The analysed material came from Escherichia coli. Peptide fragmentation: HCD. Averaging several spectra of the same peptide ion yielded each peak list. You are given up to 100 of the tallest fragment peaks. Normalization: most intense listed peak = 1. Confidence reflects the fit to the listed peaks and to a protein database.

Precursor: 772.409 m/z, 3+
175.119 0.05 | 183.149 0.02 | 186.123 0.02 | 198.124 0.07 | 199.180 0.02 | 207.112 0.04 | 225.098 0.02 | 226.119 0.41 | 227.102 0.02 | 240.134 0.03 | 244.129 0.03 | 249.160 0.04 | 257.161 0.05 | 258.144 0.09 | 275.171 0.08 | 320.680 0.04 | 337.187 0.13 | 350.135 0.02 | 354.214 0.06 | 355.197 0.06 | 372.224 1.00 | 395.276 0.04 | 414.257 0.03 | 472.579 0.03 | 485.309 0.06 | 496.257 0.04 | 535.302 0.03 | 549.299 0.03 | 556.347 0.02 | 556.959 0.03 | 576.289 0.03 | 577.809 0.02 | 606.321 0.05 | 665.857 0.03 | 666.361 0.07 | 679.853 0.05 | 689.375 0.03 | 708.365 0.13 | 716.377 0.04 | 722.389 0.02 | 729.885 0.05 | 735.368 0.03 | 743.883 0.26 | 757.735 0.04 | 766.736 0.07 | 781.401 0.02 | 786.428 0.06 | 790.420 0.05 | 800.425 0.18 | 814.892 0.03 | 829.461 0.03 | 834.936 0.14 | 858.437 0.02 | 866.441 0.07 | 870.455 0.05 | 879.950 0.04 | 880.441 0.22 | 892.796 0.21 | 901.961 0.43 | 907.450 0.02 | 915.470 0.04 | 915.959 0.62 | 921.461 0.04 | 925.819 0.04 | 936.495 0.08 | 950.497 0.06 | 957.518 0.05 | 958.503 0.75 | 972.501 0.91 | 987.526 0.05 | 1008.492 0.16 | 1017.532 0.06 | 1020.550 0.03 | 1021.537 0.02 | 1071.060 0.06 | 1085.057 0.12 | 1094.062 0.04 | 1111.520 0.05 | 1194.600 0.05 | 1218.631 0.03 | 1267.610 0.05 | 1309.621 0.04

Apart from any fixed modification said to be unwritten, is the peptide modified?
Yes, as follows: carbamidomethylation on C17.

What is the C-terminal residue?
Lysine (K).

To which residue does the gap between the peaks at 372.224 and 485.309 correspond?
The distance between the peaks is 113.085, which fits the residue mass of leucine or isoleucine (L/I), 113.084.

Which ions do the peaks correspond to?
198.12,internal PQ-CO
226.12,internal PQ
227.10,internal PE
257.16,y2-H2O
258.14,y2-NH3
275.17,y2
320.68,b5++
354.21,y3-H2O
355.20,y3-NH3
372.22,y3
414.26,b3
485.31,y4
549.30,b10++
556.35,y5
577.81,b11++
606.32,b12++
666.36,y13++
679.85,b13++
708.37,b14++
716.38,y6
722.39,b6-NH3
735.37,b15-NH3++
743.88,b15++
766.74,precursor-NH3+++
800.43,b16++
829.46,y7
870.46,b7
880.44,b17++
907.45,b18-NH3++
915.96,b18++
957.52,y9
972.50,b19++
1085.06,b21++
1194.60,b12-NH3
1218.63,y12

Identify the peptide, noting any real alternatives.
TRRPEVMGGLGGFGALC(+57.02)ALPQK, very high

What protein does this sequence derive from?
Phosphoribosylformylglycinamidine cyclo-ligase (purM, P08178), residues 33 to 54.

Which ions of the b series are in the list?
b3, b5, b7, b10, b11, b12, b13, b14, b15, b16, b17, b18, b19 and b21.

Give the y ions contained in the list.
y2, y3, y4, y5, y6, y7, y9, y12 and y13.